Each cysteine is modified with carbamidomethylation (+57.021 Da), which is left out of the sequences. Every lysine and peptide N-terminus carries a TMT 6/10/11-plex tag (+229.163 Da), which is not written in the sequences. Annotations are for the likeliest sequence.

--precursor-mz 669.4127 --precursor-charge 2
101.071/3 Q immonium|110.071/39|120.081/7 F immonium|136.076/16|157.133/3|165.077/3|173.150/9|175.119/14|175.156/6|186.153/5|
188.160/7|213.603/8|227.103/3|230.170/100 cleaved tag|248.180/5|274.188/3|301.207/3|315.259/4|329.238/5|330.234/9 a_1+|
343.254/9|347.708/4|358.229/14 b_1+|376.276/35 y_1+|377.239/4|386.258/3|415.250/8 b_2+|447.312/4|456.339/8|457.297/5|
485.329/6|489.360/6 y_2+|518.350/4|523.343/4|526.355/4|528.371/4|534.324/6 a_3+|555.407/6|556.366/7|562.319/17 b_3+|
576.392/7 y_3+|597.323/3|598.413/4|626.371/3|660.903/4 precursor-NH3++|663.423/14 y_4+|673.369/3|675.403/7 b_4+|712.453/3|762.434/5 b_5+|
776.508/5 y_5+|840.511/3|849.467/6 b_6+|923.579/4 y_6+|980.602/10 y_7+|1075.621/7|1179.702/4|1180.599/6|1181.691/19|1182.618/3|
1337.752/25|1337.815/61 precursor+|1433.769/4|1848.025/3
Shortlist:
1. QGFISSLK - 0.99
Modifications: only the fixed ones
Mass error: -0.9 ppm
Share of listed intensity explained: 53%
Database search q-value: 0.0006
Protein: SEC23-interacting protein (SEC23IP, Q9Y6Y8)
Protein positions: 872-879
Organism: Homo sapiens
Measured neutral mass: 1336.811 Da
Order taken from the database: none

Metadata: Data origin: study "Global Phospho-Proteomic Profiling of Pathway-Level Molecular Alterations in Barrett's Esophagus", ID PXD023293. Origin (species): Homo sapiens. Pilot study mapping proteome and phosphoproteome changes in Barrett's esophagus lesions versus paired adjacent normal squamous tissue and biopsies from non-Barrett's patients. Two cohorts of ten biopsies each (discovery, deeply fractionated; validation, shallow) were TMT-multiplexed, with phosphopeptide enrichment. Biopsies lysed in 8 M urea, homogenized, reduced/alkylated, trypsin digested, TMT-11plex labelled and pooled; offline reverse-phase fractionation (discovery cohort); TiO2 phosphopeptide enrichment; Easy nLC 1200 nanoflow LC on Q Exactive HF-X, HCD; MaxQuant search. The digestion used trypsin. Source instrument: Q Exactive HF-X. The software merged each recognised isotope cluster into one peak at charge 1.